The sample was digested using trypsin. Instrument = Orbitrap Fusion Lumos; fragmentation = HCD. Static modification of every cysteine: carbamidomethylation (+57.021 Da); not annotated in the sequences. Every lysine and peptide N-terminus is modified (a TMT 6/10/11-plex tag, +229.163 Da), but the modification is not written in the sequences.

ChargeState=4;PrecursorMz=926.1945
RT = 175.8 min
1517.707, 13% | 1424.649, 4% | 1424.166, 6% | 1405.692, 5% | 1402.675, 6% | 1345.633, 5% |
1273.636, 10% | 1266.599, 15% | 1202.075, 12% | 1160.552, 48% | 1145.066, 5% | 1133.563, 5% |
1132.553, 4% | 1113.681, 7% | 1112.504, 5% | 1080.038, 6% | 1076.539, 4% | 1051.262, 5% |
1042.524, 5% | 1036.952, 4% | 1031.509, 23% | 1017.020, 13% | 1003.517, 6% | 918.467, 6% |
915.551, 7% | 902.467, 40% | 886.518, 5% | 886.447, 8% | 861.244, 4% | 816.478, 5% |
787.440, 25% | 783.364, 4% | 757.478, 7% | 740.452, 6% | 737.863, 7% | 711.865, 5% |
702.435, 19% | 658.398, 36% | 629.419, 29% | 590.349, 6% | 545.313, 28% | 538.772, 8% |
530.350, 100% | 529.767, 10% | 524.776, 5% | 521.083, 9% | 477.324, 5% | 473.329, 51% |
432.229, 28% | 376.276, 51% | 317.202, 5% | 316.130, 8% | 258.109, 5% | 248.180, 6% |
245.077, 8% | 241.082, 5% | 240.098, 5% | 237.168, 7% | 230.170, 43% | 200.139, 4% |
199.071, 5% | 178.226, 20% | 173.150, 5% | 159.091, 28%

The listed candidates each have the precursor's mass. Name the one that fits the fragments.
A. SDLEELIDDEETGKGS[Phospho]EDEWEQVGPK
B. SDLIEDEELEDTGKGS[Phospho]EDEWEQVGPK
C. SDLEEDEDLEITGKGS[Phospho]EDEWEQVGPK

Option B, SDLIEDEELEDTGKGS[Phospho]EDEWEQVGPK.

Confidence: 0.95
Explained peaks: 530.350 = y3; 376.276 = y1; 473.329 = y2; 1160.552 = b8; 230.170 = cleaved tag; 902.467 = b6; 658.398 = b4; 629.419 = y4; 432.229 = b2; 545.313 = b3; 159.091 = imm(W); 787.440 = b5; 1031.509 = b7; 1266.599 = b19-H3PO4++; 1017.020 = b14++; 1517.707 = b11; 1202.075 = b18-H3PO4++; 1273.636 = b9; 245.077 = internal ED; 316.130 = internal EW; 237.168 = y2++; 757.478 = y5; 1424.166 = b21-H3PO4++; 1080.038 = b16-H3PO4++; 1402.675 = b10; 1003.517 = a7; 740.452 = y5-NH3; 317.202 = b1; 258.109 = internal EQ; 240.098 = internal EQ-H2O; 1133.563 = a8 M+1; 886.518 = y6; 1132.553 = a8
Further peaks fit a co-eluting peptide: GHFEAFGTLTDCVVVVNPQTK, charge 3, m/z 926.49; its peaks: 477.324 = y2; 702.435 = y4; 816.478 = y5; 915.551 = y6; 918.467 = b6; 1076.539 = b8; 1113.681 = y8; 1405.692 = b11